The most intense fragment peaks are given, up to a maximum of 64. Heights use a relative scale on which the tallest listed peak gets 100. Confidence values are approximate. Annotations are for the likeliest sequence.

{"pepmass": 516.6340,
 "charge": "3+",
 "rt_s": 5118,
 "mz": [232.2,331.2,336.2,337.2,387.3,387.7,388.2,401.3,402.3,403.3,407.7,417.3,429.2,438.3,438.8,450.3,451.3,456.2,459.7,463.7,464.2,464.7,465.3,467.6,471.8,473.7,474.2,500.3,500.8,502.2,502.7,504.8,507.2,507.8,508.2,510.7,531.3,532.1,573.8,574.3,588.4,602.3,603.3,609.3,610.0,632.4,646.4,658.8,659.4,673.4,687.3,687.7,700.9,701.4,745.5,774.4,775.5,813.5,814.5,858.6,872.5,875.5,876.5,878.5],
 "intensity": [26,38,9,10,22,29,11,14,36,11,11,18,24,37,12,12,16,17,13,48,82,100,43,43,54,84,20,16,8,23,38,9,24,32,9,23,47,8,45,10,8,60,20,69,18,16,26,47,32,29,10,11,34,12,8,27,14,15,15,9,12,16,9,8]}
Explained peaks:
232.2,y2 +GR
331.2,y3 +V
402.3,y4 +A
531.3,y5 +E
602.3,y6 +A
673.4,y7 +A
337.2,y7^2
588.4,b3 +[TMTpro]-ILG
875.5,b5 +WT
473.7,b6^2 +A
573.8,b8^2 +AE
609.3,b9^2 +A
658.8,b10^2 +V
687.3,b11^2 +G
464.7,b6-H2O^2
500.3,b7-H2O^2 or y10-H2O^2
774.4,y8 or b4
510.7,prec-H2O^3
403.3,y4 isotope
532.1,y5 isotope
603.3,y6 isotope
876.5,b5 isotope
Peptide call: [TMTpro]-ILGWTAAEAVGR
Probability correct: 99%
PTMs: a TMTpro tag on the N-terminus
Calculated monoisotopic mass: 1546.8792 Da
Mass error: +0.6 ppm
Matched intensity: 45%
Bonds covered: 8 of 11
Source protein: PAS domain-containing protein (KY5_3563, A0A291QA57)
Residues: 56-67
Protein's organism: Streptomyces formicae
Order not fixed by the main ion series: I1-G3, W4-T5

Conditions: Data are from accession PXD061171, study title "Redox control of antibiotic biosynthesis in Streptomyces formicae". Species sampled: Streptomyces formicae. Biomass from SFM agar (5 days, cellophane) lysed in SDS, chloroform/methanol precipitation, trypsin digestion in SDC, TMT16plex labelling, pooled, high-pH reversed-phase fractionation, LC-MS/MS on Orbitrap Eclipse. The sample: material: whole-cell biomass; medium: SFM agar; time: 5 days growth. Peptides were generated by digestion with trypsin. Spectra were recorded on Orbitrap Eclipse using CID fragmentation. Low-resolution MS/MS; allow 0.5 m/z on fragment masses.